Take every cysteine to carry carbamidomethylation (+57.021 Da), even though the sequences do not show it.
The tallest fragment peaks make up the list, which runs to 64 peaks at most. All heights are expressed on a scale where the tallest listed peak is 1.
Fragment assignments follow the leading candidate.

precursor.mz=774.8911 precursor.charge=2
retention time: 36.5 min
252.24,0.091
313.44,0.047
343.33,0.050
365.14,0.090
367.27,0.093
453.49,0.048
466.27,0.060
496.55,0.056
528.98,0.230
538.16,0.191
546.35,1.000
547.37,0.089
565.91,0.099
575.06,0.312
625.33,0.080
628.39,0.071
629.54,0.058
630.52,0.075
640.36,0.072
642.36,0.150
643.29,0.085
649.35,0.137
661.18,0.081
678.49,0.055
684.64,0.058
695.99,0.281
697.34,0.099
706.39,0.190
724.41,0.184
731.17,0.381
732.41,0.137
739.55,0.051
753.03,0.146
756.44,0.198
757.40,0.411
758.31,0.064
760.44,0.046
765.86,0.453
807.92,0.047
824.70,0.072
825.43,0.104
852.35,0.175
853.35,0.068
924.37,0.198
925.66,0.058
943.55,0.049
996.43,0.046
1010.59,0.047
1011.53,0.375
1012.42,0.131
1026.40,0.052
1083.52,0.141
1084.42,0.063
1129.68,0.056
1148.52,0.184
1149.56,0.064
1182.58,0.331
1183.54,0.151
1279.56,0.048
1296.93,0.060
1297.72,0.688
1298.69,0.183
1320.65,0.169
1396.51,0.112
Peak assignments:
- 252.24: y2 +VK(+6)
- 367.27: y3 +D
- 466.27: y4 +V
- 697.34: y6 +CA
- 825.43: y7 +Q
- 924.37: y8 +V
- 1011.53: y9 +S
- 1148.52: y10 +H
- 575.06: y10^2
- 695.99: y12^2 +LE
- 731.17: y13^2 +A
- 538.16: b5
- 625.33: b6 +S
- 724.41: b7 +V
- 852.35: b8 +Q
- 1083.52: b10 +CA
- 1182.58: b11 +V
- 1297.72: b12 +D
- 649.35: b12^2
- 1396.51: b13 +V
- 565.91: y10-H2O^2
- 706.39: b7-H2O
- 1279.56: b12-H2O
- 765.86: precursor-H2O^2
- 853.35: b8 M+1
- 1084.42: b10 M+1
- 1149.56: y10 M+1
- 1183.54: b11 M+1
- 1298.69: b12 M+1
Best match: SALEHSVQCAVDVK(+6)
Assignment confidence: 99%
Mods: a heavy SILAC label on K14; Formula: C58[13C]6H107N19O23S; Error: -2.1 ppm; Explained intensity: 57%; Source protein: Catalase (Cat, P24270); Residues: 417-430; Stretches of unproven order: L3-E4, C9-A10

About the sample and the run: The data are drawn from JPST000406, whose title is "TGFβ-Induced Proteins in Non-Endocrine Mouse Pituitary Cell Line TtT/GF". Species of origin: Mus musculus. The sample: strain: TtT/GF; material: cultured cells; silac mix: vehicle (light) and TGFβ (heavy); fraction: fraction 8. Protease used: trypsin. MS used: LTQ Orbitrap. MS2 resolution: low (0.5 m/z tolerance).